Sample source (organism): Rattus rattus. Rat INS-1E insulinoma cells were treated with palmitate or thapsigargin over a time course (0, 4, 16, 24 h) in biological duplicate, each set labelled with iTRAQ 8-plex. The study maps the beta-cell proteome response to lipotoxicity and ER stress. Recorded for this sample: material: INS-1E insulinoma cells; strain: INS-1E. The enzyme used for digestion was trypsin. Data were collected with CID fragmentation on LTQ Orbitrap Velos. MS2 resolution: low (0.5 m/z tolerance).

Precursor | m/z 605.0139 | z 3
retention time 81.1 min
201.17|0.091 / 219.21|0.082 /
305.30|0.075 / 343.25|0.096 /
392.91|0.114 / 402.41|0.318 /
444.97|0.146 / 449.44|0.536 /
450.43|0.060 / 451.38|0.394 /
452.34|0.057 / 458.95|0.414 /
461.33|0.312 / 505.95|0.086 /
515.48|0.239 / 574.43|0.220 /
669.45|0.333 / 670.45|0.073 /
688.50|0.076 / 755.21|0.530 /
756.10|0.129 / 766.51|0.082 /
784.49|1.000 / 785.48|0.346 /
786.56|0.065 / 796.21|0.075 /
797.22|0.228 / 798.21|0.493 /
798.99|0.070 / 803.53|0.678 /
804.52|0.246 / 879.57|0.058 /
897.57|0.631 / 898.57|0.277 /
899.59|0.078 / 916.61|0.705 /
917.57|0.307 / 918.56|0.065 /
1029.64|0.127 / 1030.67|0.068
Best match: (itraq8)-GVINDILDW(diox)K(itraq8) (90%)
PTMs: an iTRAQ 8-plex tag on the N-terminus, dioxidation on W9 and an iTRAQ 8-plex tag on K10
Chemical formula: C68[13C]14H133N19[15N]2O24
Matched intensity: 76%
Bonds covered: 8 of 9
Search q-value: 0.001
From protein: Acetyl-CoA carboxylase 1 (Acaca, P11497)
Location: 2199-2208
Order not fixed by the main ion series: G1-V2
Matched peaks: 451.38 [y1]; 669.45 [y2]; 784.49 [y3]; 392.91 [y3++]; 897.57 [y4]; 449.44 [y4++]; 505.95 [y5++]; 461.33 [b2]; 574.43 [b3]; 688.50 [b4]; 803.53 [b5]; 402.41 [b5++]; 916.61 [b6]; 458.95 [b6++]; 1029.64 [b7]; 515.48 [b7++]; 766.51 [y3-H2O]; 879.57 [y4-H2O]; 452.34 [y1 iso1]; 785.48 [y3 iso1]; 804.52 [b5 iso1]; 898.57 [y4 iso1]; 917.57 [b6 iso1]; 1030.67 [b7 iso1]